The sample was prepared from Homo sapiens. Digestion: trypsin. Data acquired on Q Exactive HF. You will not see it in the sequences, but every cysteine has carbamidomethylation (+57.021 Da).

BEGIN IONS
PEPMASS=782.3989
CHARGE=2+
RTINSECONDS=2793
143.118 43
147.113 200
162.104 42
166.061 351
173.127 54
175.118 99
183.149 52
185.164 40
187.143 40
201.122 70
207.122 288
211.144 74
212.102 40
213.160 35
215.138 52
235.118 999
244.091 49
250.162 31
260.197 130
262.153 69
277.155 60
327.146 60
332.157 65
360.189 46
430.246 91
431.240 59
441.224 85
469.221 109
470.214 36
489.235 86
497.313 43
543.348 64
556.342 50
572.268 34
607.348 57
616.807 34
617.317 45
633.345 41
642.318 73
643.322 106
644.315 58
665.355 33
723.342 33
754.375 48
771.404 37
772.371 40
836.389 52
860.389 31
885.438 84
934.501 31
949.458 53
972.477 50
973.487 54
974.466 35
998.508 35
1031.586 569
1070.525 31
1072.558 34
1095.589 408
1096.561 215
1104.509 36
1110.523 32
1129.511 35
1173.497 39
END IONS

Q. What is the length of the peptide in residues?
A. Its length is 13 residues.

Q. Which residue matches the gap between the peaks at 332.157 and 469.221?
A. The two peaks differ by 137.064; this matches histidine (H), residue mass 137.059.

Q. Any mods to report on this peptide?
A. Yes; oxidation on M9.

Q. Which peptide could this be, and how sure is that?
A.
1) SFPHPLYDM[+15.9949]SLLK (prob. 0.99)

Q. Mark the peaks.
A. {"y(1)": 147.113, "y(2)": 260.197, "y(5)": 607.348, "y(7)": 885.438, "y(8)": 998.508, "y(9)": 1095.589, "y(11)^2": 665.355, "b(3)": 332.157, "b(4)": 469.221, "y(5)-CH4SO": 543.348, "y(11)-CH4SO^2": 633.345, "b(8)-H2O^2": 470.214, "b(10)-H2O": 1173.497, "a(4)": 441.224}

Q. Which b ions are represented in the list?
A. b3 and b4.

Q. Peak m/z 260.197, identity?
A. What appears at m/z 260.197 is y(2), namely the last 2 residues (LK), charge 1+.

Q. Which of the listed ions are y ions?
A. y1, y2, y5, y7, y8, y9 and y11.